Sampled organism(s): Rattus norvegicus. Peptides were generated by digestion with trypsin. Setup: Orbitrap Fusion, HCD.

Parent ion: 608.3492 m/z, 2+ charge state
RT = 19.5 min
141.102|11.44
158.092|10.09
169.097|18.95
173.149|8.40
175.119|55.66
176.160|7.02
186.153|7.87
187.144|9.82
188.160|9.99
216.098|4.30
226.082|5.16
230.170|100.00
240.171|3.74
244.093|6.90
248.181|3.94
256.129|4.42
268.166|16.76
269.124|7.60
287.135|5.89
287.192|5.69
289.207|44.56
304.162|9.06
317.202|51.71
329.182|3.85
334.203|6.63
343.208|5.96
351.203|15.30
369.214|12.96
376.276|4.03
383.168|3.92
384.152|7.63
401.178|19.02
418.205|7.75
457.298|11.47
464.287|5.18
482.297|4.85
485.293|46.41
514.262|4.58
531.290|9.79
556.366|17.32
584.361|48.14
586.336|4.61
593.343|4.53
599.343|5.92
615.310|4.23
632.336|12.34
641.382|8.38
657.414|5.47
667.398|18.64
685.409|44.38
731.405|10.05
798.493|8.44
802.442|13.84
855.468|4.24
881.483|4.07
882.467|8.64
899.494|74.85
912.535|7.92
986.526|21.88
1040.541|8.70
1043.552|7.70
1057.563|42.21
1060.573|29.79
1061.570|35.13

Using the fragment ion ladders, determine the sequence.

The precursor, m/z 608.3492 with charge state 2+, has neutral mass 1214.684 Da.

y fragments, read from the C-terminus, starting with one water and one proton (19.018):
y1 175.119: +156.101 = R
y2 304.162: +129.043 = E
y3 418.205: +114.043 = N
y4 531.290: +113.085 = L/I
y5 632.336: +101.046 = T
y6 731.405: +99.069 = V
y7 802.442: +71.037 = A
y8 899.494: +97.052 = P
Mass difference, last y ion to MH+: 316.20 = S with the terminal +229.16

b ions in order from the N-terminus, measured from a proton (1.007):
b1 317.202: +316.195 = S with the terminal +229.16
b3 485.293: +168.091 = a gap consistent with A + P
b4 584.361: +99.068 = V
b5 685.409: +101.048 = T
b6 798.493: +113.084 = L/I
b7 912.535: +114.042 = N
Going from the last b ion to the whole peptide (MH+ minus water): 285.15 = a gap consistent with E + R, or V + W

The matching sequence is [+229.1629]-SPAVTLNER, which has a calculated mass of 1214.682 Da. Caveat: nothing in these steps tells L from I.

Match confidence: very strong
Labelled peaks: y1+ 175.119 | y2+ 304.162 | y3+ 418.205 | y4+ 531.290 | y5+ 632.336 | y6+ 731.405 | y7+ 802.442 | y8+ 899.494 | b1+ 317.202 | b3+ 485.293 | b4+ 584.361 | b5+ 685.409 | b6+ 798.493 | b7+ 912.535 | y1-NH3+ 158.092 | y2-NH3+ 287.135 | y3-NH3+ 401.178 | y4-NH3+ 514.262 | y5-NH3+ 615.310 | y8-H2O+ 881.483 | y8-NH3+ 882.467 | b5-H2O+ 667.398 | a1+ 289.207 | a3+ 457.298 | a4+ 556.366 | a5+ 657.414 | parent-H2O++ 599.343 | PA-CO internal 141.102 | PA internal 169.097 | NE-CO internal 216.098 | NE-H2O internal 226.082 | NE internal 244.093 | PAV internal 268.166 | TLN internal 329.182 | PAVT internal 369.214 | PAVTL internal 482.297 | intact tag 230.170